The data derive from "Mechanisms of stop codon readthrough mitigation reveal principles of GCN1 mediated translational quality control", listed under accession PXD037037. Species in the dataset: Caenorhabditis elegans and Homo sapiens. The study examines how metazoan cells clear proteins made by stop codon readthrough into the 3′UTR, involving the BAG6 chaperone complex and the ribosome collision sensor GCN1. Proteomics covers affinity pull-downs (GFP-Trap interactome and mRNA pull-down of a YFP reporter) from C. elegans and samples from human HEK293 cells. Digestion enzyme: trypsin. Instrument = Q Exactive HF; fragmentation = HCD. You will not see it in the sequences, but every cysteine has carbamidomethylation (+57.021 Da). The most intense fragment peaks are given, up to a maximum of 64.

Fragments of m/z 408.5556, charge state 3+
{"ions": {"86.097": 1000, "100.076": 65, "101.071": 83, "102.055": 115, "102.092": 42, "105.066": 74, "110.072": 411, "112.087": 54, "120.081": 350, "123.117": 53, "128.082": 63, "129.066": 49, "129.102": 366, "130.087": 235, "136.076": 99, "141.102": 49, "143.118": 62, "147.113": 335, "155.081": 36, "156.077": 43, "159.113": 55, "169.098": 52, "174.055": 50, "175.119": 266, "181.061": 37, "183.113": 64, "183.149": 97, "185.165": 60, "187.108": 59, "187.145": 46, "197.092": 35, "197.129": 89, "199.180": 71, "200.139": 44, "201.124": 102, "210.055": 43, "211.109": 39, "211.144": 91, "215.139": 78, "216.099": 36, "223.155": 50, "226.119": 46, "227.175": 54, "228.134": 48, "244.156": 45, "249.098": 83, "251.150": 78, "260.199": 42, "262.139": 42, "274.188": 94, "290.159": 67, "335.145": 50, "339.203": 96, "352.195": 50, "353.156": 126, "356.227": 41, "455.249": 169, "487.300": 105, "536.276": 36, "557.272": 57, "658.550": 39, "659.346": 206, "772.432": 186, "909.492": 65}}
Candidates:
1. VSQHLGDNVVR: confident
Mods: none
Molecular formula: C51H86N18O17
Explained intensity: 47%
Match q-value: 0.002
Protein match: ATP synthase subunit beta, mitochondrial (atp-2, P46561)
Location: 108-118
Measured neutral mass: 1222.645 Da
Residues the ladder does not order: V1-S2, G6-D7, N8-V9
Annotated peaks: Imm-L/I = 86.097, Imm-Q = 101.071, Imm-H = 110.072, Imm-R-NH3 = 112.087, a2 = 159.113, b2-H2O = 169.098, y1 = 175.119, b2 = 187.108, int SQ = 216.099, int HL-CO = 223.155, y4++ = 244.156, int HL = 251.150, y2 = 274.188, int SQH-H2O = 335.145, int SQH = 353.156, y3-NH3 = 356.227, y8++ = 455.249, y4 = 487.300, y6 = 659.346, y7 = 772.432, y8 = 909.492